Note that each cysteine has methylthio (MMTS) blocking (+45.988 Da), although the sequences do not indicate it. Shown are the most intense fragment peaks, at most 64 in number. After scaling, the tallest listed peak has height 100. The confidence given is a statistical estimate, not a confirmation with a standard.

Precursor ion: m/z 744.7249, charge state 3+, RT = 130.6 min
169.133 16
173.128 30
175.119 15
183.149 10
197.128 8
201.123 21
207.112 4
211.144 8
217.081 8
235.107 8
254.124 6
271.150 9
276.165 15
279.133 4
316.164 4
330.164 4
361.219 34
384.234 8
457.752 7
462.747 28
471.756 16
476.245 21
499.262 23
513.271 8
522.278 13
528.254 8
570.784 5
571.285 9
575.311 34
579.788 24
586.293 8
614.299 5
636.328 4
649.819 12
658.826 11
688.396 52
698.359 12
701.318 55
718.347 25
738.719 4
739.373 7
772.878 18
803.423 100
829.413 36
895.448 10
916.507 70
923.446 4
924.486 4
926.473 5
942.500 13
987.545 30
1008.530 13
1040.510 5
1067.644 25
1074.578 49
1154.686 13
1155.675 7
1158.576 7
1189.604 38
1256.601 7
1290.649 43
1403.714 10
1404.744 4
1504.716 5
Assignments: {"175.12": "y1+", "217.08": "internal TD", "254.12": "b2-NH3+", "271.15": "b2+", "330.16": "internal LTD", "361.22": "y3+", "384.23": "b3+", "462.75": "b8-H2O++", "471.76": "b8++", "476.25": "y4+", "499.26": "b4+", "513.27": "b9-H2O++", "522.28": "b9++", "570.78": "b10-H2O++", "575.31": "y5+", "579.79": "b10++", "586.29": "b5+", "614.30": "b11-H2O++", "649.82": "b12-H2O++", "658.83": "b12++", "688.40": "y6+", "701.32": "b6+", "738.72": "parent-H2O+++", "772.88": "b14++", "803.42": "y7+", "829.41": "b7+", "916.51": "y8+", "924.49": "b8-H2O+", "942.50": "b8+", "987.55": "y9+", "1074.58": "y10+", "1158.58": "b10+", "1189.60": "y11+", "1290.65": "y12+"}
Likeliest peptide: NRIDSDKLTDSAIDIVDSVR
Probability: 90%
Calculated monoisotopic mass: 2231.1394 Da | Precursor error: +6.1 ppm | Bond coverage: 17 of 19 | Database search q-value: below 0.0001 | Organism: Saccharomyces cerevisiae | Neutral mass: 2231.153 Da | Order not shown by the fragments: N1-R2, S18-V19

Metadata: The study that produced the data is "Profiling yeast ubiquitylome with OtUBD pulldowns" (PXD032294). The biological material was derived from Saccharomyces cerevisiae. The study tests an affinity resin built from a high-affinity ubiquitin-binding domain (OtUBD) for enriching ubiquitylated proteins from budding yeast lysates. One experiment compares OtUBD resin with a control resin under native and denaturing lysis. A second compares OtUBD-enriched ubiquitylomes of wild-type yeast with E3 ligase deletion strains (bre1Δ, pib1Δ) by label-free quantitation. The sample: material: whole cell lysate, affinity pulldown eluate; medium: YPD; time: mid-exponential phase. The digesting enzyme was trypsin. Instrument used: Q Exactive.